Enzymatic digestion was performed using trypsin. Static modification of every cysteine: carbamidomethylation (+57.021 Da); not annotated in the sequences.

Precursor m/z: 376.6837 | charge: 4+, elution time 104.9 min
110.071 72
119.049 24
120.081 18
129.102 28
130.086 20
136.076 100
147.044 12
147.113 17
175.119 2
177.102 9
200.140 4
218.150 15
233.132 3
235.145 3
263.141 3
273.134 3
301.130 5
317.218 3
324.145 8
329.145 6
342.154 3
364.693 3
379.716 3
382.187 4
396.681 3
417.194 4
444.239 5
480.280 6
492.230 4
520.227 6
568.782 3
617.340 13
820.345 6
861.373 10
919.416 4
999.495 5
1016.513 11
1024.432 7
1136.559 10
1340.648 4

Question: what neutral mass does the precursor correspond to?
Evaluating 4 × (m/z − 1.00728) gives 1502.706 Da.

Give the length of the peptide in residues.
Its length is 13 residues.

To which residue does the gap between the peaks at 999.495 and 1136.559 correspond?
A difference of 137.064 is observed; it matches histidine (H), residue mass 137.059.

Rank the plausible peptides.
1) YGFHGTSHHYVAK - 99%

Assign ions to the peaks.
imm. H: 110.071
imm. F: 120.081
y1-H2O: 129.102
y1-NH3: 130.086
imm. Y: 136.076
y1: 147.113
y2-H2O: 200.140
y2: 218.150
int YV-CO: 235.145
int YV: 263.141
int HY-CO: 273.134
int HY: 301.130
y3: 317.218
b9^3: 342.154
y4: 480.280
y10^2: 568.782
y5: 617.340
y9: 999.495
b9: 1024.432
y10: 1136.559
y12: 1340.648

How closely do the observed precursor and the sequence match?
Calculated m/z: 376.6837; error: +0.1 ppm.